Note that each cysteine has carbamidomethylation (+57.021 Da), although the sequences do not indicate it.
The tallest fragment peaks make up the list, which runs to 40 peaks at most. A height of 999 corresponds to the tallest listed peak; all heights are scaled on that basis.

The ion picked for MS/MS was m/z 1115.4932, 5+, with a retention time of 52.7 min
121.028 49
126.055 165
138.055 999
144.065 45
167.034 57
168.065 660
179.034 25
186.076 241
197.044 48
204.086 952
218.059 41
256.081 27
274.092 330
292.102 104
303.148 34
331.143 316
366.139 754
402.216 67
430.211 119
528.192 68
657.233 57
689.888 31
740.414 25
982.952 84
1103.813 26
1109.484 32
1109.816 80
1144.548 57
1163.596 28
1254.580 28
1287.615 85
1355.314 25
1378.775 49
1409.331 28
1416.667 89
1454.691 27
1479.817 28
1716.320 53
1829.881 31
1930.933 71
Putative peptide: no confident match

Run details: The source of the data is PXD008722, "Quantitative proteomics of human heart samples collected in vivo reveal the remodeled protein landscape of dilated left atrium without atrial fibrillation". Sample species: Homo sapiens. Enzyme: trypsin. Recorded with HCD fragmentation (instrument: Q Exactive).